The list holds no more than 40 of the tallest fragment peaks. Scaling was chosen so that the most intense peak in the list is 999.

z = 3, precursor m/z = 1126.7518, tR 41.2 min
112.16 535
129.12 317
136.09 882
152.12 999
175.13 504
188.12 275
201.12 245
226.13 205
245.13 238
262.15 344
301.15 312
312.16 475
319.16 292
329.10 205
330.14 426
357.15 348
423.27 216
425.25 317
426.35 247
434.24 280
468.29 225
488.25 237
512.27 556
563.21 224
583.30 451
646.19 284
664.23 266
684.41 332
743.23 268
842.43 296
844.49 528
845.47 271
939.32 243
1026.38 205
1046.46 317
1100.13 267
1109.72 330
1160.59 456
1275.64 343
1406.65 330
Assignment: C[Carbamidomethyl]SADETPVC[Carbamidomethyl]C[Carbamidomethyl]C[Carbamidomethyl]M[Oxidation]DVGTIMDNSDC[Carbamidomethyl]TASYSR (85%); alternatively C[Carbamidomethyl]SADETPVC[Carbamidomethyl]C[Carbamidomethyl]C[Carbamidomethyl]MDVGTIM[Oxidation]DNSDC[Carbamidomethyl]TASYSR (15%)
PTMs: carbamidomethylation on C1, carbamidomethylation on C9, carbamidomethylation on C10, carbamidomethylation on C11, oxidation on M12 and carbamidomethylation on C23; Chemical formula: C128H204N38O55S7; Theoretical neutral mass: 3377.2379 Da; Precursor error: -1.3 ppm; Bond coverage: 16 of 28; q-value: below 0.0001; From protein: UPF0381 protein YfcZ (yfcZ, P0AD33); Location: 4-32; Species: Escherichia coli
Peak labels under the best match:
136.09  Y immonium
512.27  y4
844.49  y7
175.13  y1
1160.59  y10
583.30  y5
262.15  y2
1275.64  y11
684.41  y6
1406.65  y12
1109.72  b19++
1046.46  y9
425.25  y3
301.15  b3-H2O
842.43  b8-H2O or b14-H2O++
319.16  b3
646.19  b6-H2O
434.24  b4
845.47  y7 isotope
743.23  b7-H2O
1100.13  y19++
664.23  b6
245.13  y2-NH3
563.21  b5

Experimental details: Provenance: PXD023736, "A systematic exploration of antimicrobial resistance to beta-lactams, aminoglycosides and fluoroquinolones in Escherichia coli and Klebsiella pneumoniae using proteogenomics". The material is from Escherichia coli. Sample details: material: cell pellet; medium: Mueller-Hinton II broth; time: overnight culture. Protein digestion was performed with trypsin. For these measurements the instrument was Orbitrap Fusion Lumos and fragmentation was done by HCD. The fragment scans are low resolution (about ±0.5 m/z).